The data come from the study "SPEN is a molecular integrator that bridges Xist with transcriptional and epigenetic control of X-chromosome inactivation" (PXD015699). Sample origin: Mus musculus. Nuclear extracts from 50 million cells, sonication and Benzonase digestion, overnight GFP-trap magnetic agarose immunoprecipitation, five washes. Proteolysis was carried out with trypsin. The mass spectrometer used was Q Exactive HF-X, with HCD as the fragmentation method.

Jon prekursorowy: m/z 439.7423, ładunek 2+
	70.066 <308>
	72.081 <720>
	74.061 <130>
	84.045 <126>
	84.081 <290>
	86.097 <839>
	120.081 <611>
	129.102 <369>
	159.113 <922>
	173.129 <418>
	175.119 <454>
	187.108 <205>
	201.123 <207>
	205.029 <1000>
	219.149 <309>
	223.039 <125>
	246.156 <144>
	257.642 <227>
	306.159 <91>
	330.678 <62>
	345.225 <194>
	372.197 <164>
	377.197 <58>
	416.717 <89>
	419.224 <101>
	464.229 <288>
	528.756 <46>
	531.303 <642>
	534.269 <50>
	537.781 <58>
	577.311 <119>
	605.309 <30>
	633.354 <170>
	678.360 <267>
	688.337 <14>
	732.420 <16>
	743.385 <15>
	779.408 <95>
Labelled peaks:
| m/z | ion |
|---|---|
| 72.081 | Imm-V |
| 74.061 | Imm-T |
| 86.097 | Imm-L/I |
| 173.129 | a2 |
| 175.119 | y1 |
| 201.123 | b2 |
| 246.156 | y2 |
| 330.678 | y6-H2O(2+) |
| 377.197 | y3 |
| 464.229 | y4 |
| 577.311 | y5 |
| 678.360 | y6 |
| 779.408 | y7 |
Likeliest peptide: VTTISMAR
Match probability: 99%
PTMs: none
Molecular formula: C36H67N11O12S
Theoretical neutral mass: 877.4691 Da
Error: +1.0 ppm
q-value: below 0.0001
Organism: Mus musculus
Observed mass: 877.470 Da
Order not shown by the fragments: none